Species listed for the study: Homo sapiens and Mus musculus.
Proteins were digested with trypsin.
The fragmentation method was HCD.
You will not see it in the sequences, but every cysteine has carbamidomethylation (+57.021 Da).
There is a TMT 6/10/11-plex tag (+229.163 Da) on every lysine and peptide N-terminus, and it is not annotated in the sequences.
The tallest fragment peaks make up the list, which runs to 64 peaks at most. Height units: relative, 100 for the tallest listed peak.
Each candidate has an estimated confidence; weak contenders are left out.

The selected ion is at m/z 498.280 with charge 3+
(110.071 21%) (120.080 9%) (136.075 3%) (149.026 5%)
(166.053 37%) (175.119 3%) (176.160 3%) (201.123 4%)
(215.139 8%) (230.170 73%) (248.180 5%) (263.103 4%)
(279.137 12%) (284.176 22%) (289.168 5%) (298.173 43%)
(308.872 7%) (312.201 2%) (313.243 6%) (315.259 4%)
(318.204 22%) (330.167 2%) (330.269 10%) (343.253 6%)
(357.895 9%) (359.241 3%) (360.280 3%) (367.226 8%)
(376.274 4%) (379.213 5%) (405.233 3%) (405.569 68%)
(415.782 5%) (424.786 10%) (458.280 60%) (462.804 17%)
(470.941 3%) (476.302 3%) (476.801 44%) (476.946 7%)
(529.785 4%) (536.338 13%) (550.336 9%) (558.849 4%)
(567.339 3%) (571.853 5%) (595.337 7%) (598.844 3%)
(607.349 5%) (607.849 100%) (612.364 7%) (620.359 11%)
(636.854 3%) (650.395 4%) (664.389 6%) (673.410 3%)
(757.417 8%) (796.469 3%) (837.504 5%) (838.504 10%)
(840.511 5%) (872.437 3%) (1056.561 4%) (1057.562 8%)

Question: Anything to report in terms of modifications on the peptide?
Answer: Yes, as follows: oxidation on M8.

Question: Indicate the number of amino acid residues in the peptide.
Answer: 8 residues long.

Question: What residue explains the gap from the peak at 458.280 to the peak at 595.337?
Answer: The spacing comes out at 137.057. That corresponds to histidine (H), residue mass 137.059.

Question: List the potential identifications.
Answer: LDHKFDLM(ox)
Certainty: 99%

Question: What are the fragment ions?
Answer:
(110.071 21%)[Imm-H] (120.080 9%)[Imm-F] (136.075 3%)[?] (149.026 5%)[?]
(166.053 37%)[y1] (175.119 3%)[?] (176.160 3%)[?] (201.123 4%)[?]
(215.139 8%)[y2-CH4SO] (230.170 73%)[whole tag] (248.180 5%)[?] (263.103 4%)[internal FD]
(279.137 12%)[y2] (284.176 22%)[?] (289.168 5%)[b3-H2O++] (298.173 43%)[b3++]
(308.872 7%)[?] (312.201 2%)[?] (313.243 6%)[?] (315.259 4%)[a1]
(318.204 22%)[?] (330.167 2%)[y3-CH4SO] (330.269 10%)[?] (343.253 6%)[b1]
(357.895 9%)[?] (359.241 3%)[?] (360.280 3%)[?] (367.226 8%)[?]
(376.274 4%)[?] (379.213 5%)[?] (405.233 3%)[?] (405.569 68%)[?]
(415.782 5%)[?] (424.786 10%)[?] (458.280 60%)[b2] (462.804 17%)[?]
(470.941 3%)[?] (476.302 3%)[?] (476.801 44%)[b4++] (476.946 7%)[parent-CH4SO+++]
(529.785 4%)[?] (536.338 13%)[?] (550.336 9%)[b5++] (558.849 4%)[?]
(567.339 3%)[a3] (571.853 5%)[?] (595.337 7%)[b3] (598.844 3%)[b6-H2O++]
(607.349 5%)[?] (607.849 100%)[b6++] (612.364 7%)[?] (620.359 11%)[internal KFD]
(636.854 3%)[?] (650.395 4%)[?] (664.389 6%)[b7++] (673.410 3%)[?]
(757.417 8%)[internal DHKF] (796.469 3%)[?] (837.504 5%)[?] (838.504 10%)[?]
(840.511 5%)[?] (872.437 3%)[?] (1056.561 4%)[?] (1057.562 8%)[?]